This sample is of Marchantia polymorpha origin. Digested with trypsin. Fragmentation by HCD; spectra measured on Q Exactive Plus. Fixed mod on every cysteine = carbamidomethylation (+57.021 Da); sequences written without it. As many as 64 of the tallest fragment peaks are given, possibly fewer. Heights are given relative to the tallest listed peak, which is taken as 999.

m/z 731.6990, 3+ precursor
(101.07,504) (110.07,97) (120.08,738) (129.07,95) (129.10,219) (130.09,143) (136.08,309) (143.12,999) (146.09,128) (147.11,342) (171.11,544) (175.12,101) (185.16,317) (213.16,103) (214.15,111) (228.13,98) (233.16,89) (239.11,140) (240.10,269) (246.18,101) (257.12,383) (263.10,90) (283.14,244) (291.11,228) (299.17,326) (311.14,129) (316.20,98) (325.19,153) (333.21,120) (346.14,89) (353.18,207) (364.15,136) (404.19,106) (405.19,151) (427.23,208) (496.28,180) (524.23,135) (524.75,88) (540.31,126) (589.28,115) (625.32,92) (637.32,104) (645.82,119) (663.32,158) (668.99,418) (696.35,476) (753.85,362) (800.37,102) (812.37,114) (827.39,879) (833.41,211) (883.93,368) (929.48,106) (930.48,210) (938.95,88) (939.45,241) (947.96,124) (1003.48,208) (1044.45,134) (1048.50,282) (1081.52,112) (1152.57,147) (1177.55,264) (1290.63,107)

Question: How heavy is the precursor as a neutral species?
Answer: The m/z less the proton mass (1.00728), all multiplied by 3, is 2192.075 Da.

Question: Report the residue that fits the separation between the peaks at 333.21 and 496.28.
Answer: A gap of 163.07 fits tyrosine (Y), residue mass 163.06.

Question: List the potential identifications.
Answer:
1) AVQQIFDTLESQHAEYSVK (confidence 0.99)

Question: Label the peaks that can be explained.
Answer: 101.07 -> immonium Q, 110.07 -> immonium H, 120.08 -> immonium F, 129.10 -> y1-H2O, 130.09 -> y1-NH3, 136.08 -> immonium Y, 143.12 -> a2, 147.11 -> y1, 171.11 -> b2, 228.13 -> int(VQ), 246.18 -> y2, 257.12 -> int(QQ), 263.10 -> int(FD), 299.17 -> b3, 333.21 -> y3, 346.14 -> int(FDT-H2O), 364.15 -> int(FDT), 427.23 -> b4, 496.28 -> y4, 524.75 -> y9++, 540.31 -> b5, 589.28 -> y10++, 625.32 -> y5, 645.82 -> y11++, 753.85 -> y13++, 827.39 -> y14++, 833.41 -> y7, 883.93 -> y15++, 938.95 -> y16-H2O++, 939.45 -> y16-NH3++, 947.96 -> y16++, 1003.48 -> y17-NH3++, 1048.50 -> y9, 1177.55 -> y10, 1290.63 -> y11

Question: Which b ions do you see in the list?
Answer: b2, b3, b4 and b5.

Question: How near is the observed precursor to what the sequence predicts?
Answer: Since the calculated m/z is 731.6989, the error works out to +0.1 ppm.

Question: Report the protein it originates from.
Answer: Kinesin motor domain-containing protein (AXG93_4413s1040, A0A176W369), residues 132 to 150.